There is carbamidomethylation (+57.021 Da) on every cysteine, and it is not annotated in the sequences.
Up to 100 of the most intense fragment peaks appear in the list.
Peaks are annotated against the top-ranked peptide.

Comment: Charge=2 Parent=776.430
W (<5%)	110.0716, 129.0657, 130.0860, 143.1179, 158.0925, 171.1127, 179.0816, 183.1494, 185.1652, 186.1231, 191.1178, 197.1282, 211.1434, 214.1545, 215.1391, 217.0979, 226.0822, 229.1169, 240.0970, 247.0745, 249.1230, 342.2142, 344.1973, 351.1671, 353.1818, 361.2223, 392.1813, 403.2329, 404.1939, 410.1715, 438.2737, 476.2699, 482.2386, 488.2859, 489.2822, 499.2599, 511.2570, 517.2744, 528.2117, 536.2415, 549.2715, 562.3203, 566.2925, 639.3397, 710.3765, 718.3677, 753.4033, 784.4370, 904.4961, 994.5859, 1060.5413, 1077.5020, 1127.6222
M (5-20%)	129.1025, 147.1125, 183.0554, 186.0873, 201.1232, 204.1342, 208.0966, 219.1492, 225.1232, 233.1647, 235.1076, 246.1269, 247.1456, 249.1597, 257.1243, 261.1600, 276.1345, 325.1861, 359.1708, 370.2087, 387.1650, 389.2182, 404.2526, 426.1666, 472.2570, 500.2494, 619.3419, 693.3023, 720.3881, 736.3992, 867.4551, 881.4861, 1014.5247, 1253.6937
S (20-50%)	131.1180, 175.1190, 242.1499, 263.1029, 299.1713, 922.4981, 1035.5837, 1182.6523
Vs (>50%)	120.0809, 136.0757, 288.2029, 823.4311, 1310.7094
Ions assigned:
* 175.1190 = y(1)
* 288.2029 = y(2)
* 403.2329 = y(3)
* 566.2925 = y(4)
* 736.3992 = y(6)
* 823.4311 = y(7)
* 922.4981 = y(8)
* 1035.5837 = y(9)
* 1182.6523 = y(10)
* 1253.6937 = y(11)
* 1310.7094 = y(12)
* 242.1499 = b(2)
* 299.1713 = b(3)
* 370.2087 = b(4)
* 517.2744 = b(5)
* 158.0925 = y(1)-NH3
* 549.2715 = y(4)-NH3
* 904.4961 = y(8)-H2O
* 225.1232 = b(2)-NH3
* 353.1818 = b(4)-NH3
* 500.2494 = b(5)-NH3
* 214.1545 = a(2)
* 342.2142 = a(4)
* 489.2822 = a(5)
* 129.0657 = int(GA)
* 143.1179 = int(GI-CO)
* 171.1127 = int(GI)
* 186.0873 = int(QG)
* 201.1232 = int(DL-CO)
* 229.1169 = int(DL)
* 233.1647 = int(FL-CO)
* 257.1243 = int(QGA)
* 261.1600 = int(FL)
* 276.1345 = int(GAF)
* 389.2182 = int(GAFL)
* 392.1813 = int(IYD)
* 404.1939 = int(QGAF)
* 120.0809 = imm. F
* 136.0757 = imm. Y
Rank 1: LQGAFLVSGIYDLR (prob. 0.99)
Monoisotopic mass: 1550.8457 Da
Intensity explained: 65%
Backbone bonds with an ion: 11 of 13
Precursor neutral mass: 1550.845 Da
Residues the ladder does not order: L1-Q2, G9-I10

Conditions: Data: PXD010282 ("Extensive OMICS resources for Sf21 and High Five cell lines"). The study's record names Spodoptera frugiperda and Trichoplusia ni. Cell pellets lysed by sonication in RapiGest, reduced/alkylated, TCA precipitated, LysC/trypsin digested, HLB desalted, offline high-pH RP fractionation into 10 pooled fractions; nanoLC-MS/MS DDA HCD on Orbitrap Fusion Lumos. The sample: strain: Sf21; material: cells; extract: tryptic peptides, high pH reversed-phase prefractionated; method: MaxQuant Andromeda peak list, HCD FTMS. Proteins were cut into peptides with trypsin. Peaks come from MaxQuant's processed lists, in which most multiply charged fragments are given as 1+.